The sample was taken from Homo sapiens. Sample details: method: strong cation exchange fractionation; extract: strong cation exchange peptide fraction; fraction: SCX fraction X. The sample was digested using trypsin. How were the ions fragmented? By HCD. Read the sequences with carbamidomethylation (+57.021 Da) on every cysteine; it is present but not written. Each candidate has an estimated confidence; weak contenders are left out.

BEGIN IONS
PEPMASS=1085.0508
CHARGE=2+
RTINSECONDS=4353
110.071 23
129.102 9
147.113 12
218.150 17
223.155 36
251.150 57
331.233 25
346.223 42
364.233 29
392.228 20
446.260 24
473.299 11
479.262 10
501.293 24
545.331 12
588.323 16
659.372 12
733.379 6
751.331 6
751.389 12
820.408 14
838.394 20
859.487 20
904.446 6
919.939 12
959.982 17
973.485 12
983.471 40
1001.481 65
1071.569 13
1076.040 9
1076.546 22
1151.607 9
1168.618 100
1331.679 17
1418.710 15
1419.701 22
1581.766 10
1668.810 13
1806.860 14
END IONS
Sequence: HILHSYSYPPDSINVDLAK, 0.99
Modified residues: none | Formula: C99H149N25O30 | Calculated monoisotopic mass: 2168.0902 Da | Intensity explained: 90% | Source protein: Nebulin (NEB, P20929) | Position in protein: 919-937 | Observed mass: 2168.087 Da
Assigned peaks:
- 110.07: H immonium
- 129.10: y1-H2O
- 147.11: y1
- 218.15: y2
- 223.16: a2
- 251.15: b2
- 331.23: y3
- 346.22: b3-H2O
- 364.23: b3
- 446.26: y4
- 473.30: a4
- 501.29: b4
- 545.33: y5
- 588.32: b5
- 659.37: y6
- 733.38: b6-H2O
- 751.39: b6
- 820.41: b7-H2O
- 859.49: y8
- 919.94: b16(2+)
- 959.98: y17(2+)
- 973.49: a8
- 983.47: b8-H2O
- 1001.48: b8
- 1071.57: y10
- 1076.04: precursor-H2O(2+)
- 1076.55: precursor-NH3(2+)
- 1168.62: y11
- 1331.68: y12
- 1418.71: y13
- 1419.70: y13 isotope
- 1581.77: y14
- 1668.81: y15